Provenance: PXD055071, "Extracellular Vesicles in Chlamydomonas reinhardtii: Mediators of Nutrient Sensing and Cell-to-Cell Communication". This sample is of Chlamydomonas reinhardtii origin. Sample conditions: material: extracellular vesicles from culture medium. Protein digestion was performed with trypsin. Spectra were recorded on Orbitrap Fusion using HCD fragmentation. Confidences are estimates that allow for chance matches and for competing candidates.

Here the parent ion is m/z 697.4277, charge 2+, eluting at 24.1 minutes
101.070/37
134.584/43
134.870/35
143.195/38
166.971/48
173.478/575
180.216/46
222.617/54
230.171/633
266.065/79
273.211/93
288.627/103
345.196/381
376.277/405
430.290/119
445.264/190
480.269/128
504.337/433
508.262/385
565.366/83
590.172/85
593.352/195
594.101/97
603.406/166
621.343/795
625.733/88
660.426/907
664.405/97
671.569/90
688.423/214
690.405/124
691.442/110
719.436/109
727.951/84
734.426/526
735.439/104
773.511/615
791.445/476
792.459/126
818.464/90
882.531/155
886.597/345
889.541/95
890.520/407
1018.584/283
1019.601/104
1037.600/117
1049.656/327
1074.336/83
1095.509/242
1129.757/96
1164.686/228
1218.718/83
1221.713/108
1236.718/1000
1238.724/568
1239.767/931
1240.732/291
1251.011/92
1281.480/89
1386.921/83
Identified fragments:
imm Q 101.070
whole tag 230.171
b(1) 345.196
y(1) 376.277
a(2) 480.269
y(2) 504.337
b(2) 508.262
a(3) 593.352
y(3) 603.406
b(3) 621.343
y(4) 660.426
parent-18^2 688.423
b(4) 734.426
y(5) 773.511
b(5) 791.445
y(6) 886.597
b(6) 890.520
b(7) 1018.584
y(7) 1049.656
Proposed peptides:
#1 [TMT6plex]-DYLLGVQK[TMT6plex]	confident
PTMs: a TMT 6/10/11-plex tag on the N-terminus and a TMT 6/10/11-plex tag on K8
Molecular formula: C59[13C]8H110N12[15N]2O17
Calculated mass: 1392.8382 Da
Precursor mass error: +1.9 ppm
Share of listed intensity explained: 52%
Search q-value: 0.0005
Protein: Clathrin heavy chain (CHLRE_02g101400v5, A0A2K3E2B8)
Location: 1461-1468
Organism: Chlamydomonas reinhardtii
Precursor neutral mass: 1392.841 Da
Order taken from the database: none